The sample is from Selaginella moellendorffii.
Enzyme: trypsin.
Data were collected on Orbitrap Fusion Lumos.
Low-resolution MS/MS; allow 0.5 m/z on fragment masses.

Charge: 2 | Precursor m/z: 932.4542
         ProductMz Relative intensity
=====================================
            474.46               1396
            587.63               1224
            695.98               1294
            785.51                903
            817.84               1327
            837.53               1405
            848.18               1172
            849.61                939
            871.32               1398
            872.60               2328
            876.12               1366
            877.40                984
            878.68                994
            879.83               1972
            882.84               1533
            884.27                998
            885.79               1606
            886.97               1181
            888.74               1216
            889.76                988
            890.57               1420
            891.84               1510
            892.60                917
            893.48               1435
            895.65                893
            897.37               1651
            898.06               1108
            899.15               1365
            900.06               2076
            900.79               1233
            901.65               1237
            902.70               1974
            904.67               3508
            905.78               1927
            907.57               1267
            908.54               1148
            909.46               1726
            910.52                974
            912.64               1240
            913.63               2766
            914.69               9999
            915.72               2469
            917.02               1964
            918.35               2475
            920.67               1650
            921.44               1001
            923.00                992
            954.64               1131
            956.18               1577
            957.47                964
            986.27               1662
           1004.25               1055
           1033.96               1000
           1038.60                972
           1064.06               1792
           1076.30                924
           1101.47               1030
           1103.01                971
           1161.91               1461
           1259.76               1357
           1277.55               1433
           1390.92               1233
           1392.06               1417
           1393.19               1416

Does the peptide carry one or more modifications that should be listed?
No, there is none to report.

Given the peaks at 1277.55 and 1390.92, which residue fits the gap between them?
For a gap of 113.37, the match is leucine or isoleucine (L/I), with residue mass 113.08.

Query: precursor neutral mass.
Applying (m/z − 1.00728) × 2 yields 1862.894 Da.

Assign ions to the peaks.
474.46  y4
587.63  y5 +I
817.84  y7 +TE
904.67  y8 +S
1161.91  y10 +QE
1392.06  y12 +TE
897.37  y16^2
1277.55  b12
1390.92  b13 +I
1259.76  b12-H2O
905.78  y8 iso1
1393.19  y12 iso1

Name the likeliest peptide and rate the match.
- ASDAQTEQESTEIVVTR, 0.99

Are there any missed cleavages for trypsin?
Count: 0.

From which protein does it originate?
Dynamin GTPase (SELMODRAFT_437242, D8QPL2), residues 642 to 658 (not unique: other genes encoding it, 1).

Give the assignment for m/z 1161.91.
m/z 1161.91, ion y10, the last 10 residues (QESTEIVVTR), charge 1+.

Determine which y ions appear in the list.
y4, y5, y7, y8, y10, y12 and y16.